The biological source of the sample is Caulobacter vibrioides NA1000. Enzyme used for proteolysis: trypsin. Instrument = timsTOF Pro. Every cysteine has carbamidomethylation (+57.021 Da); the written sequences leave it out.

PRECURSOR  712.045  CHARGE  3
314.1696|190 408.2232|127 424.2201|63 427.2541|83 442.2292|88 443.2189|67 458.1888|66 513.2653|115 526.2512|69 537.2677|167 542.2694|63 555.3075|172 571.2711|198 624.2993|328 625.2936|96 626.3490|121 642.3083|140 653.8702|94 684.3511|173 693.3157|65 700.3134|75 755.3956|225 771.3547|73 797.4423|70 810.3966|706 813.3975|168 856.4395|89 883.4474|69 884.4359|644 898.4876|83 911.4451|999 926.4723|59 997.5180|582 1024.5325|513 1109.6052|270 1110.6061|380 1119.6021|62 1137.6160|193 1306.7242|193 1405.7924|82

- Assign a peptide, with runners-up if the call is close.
  IAELGAAEEILLTVSSEGFGK [high]

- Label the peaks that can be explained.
  y9 = 911.4451; y8 = 810.3966; b9 = 884.4359; b10 = 997.5180; y10 = 1024.5325; b11 = 1110.6061; y6 = 624.2993; b8 = 755.3956; y11 = 1137.6160; b13-H2O = 1306.7242; b3 = 314.1696; b6 = 555.3075; y5 = 537.2677; y4 = 408.2232; b7 = 626.3490; a9 = 856.4395; b4 = 427.2541; b14-H2O = 1405.7924; y7-H2O = 693.3157; y11-H2O = 1119.6021

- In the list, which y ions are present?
  y4, y5, y6, y8, y9, y10 and y11.

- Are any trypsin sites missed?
  No missed cleavages.

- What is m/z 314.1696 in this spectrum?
  m/z 314.1696 is labelled b3, which refers to the first 3 residues (IAE), charge 1+.